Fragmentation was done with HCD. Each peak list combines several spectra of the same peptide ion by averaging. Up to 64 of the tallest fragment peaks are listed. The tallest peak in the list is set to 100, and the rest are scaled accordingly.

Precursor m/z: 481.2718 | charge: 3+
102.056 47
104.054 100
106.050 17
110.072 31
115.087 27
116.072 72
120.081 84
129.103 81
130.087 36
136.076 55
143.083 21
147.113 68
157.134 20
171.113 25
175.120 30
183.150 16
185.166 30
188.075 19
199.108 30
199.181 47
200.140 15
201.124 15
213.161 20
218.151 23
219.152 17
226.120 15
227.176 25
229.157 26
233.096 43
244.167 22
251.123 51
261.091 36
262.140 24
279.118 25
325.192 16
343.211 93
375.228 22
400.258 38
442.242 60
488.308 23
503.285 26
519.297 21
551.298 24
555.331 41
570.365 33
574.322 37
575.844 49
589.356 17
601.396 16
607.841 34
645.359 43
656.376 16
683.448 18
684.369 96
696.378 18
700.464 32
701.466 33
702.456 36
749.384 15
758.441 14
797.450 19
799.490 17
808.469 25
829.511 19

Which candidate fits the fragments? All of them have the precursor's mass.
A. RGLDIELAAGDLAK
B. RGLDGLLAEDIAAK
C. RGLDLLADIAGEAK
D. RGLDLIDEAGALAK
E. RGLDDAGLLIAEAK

The peptide is RGLDIELAAGDLAK (A). Count the b and y ions that match: 10 for A, 3 for B, 4 for C, 4 for D and 3 for E.

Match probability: 99%
Assignments: 684.369: b6; 129.103: y1-H2O; 147.113: y1; 442.242: b4; 102.056: immonium E; 645.359: y7; 555.331: b5; 574.322: y6; 130.087: y1-NH3; 503.285: y5; 218.151: y2; 797.450: b7; 656.376: a6; 200.140: y2-H2O; 201.124: y2-NH3; 758.441: y8